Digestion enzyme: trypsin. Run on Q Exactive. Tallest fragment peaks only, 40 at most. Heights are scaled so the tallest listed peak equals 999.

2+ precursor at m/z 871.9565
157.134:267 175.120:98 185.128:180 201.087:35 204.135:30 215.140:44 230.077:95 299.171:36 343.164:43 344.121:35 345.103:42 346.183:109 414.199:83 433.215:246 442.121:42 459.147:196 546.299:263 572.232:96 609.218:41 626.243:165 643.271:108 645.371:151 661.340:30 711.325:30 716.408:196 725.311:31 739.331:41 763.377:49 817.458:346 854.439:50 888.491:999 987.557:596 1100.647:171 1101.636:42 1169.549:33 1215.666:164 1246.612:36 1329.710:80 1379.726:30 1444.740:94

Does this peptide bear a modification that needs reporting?
The answer is no.

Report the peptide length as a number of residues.
It contains 17 residues.

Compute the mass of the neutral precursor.
1741.898 Da = 2 × (m/z − 1.00728).

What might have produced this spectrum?
AINDNDLVATAVLSGNR
Probability correct: 99%

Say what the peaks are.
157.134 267 a2
175.120 98 y1
185.128 180 b2
201.087 35 ?
204.135 30 ?
215.140 44 ?
230.077 95 int ND
299.171 36 b3
343.164 43 int IND
344.121 35 int NDN
345.103 42 int DND
346.183 109 y3
414.199 83 b4
433.215 246 y4
442.121 42 ?
459.147 196 int NDND
546.299 263 y5
572.232 96 ?
609.218 41 ?
626.243 165 b6-NH3
643.271 108 b6
645.371 151 y6
661.340 30 ?
711.325 30 ?
716.408 196 y7
725.311 31 ?
739.331 41 b7-NH3
763.377 49 ?
817.458 346 y8
854.439 50 ?
888.491 999 y9
987.557 596 y10
1100.647 171 y11
1101.636 42 ?
1169.549 33 ?
1215.666 164 y12
1246.612 36 ?
1329.710 80 y13
1379.726 30 b14-H2O
1444.740 94 y14

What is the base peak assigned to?
The peak at m/z 888.491 is the ion y9, which here means the last 9 residues (ATAVLSGNR), charge 1+.

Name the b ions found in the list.
b2, b3, b4 and b6.